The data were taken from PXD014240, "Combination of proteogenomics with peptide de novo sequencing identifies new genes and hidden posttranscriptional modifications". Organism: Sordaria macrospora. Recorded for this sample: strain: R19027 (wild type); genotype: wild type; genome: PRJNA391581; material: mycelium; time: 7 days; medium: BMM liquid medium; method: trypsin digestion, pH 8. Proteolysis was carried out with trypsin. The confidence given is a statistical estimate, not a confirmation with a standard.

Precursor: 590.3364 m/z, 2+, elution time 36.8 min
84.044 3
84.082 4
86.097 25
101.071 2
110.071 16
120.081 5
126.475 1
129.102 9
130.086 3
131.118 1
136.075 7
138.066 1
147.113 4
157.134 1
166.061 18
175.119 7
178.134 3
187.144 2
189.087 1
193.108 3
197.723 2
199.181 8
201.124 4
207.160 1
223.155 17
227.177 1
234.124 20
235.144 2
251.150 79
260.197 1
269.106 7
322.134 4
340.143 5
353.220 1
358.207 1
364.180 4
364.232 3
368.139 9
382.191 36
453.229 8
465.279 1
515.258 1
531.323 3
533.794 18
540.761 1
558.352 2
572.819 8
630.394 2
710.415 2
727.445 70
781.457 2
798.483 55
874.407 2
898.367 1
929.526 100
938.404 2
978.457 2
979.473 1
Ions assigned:
y9 929.526
b2 251.150
y7 727.445
y8 798.483
b3 382.191
imm(L/I) 86.097
y10 2+ 533.794
a2 223.155
imm(H) 110.071
b4 453.229
int HM 269.106
y1 175.119
int HMA 340.143
int SI 201.124
b3-H2O 364.180
y5 531.323
y6 630.394
y7-NH3 710.415
y8-NH3 781.457
int PVGV 353.220
y3-NH3 358.207
Suggested sequence: LHMAPVGVSIR
Posterior probability: 99%
Mods: none; Molecular formula: C52H90N16O13S; Calculated monoisotopic mass: 1178.6594 Da; Protein match: DNA topoisomerase I (SMACR_04614, A0A8S8ZYZ8); Taxon: Sordaria macrospora; Observed mass: 1178.658 Da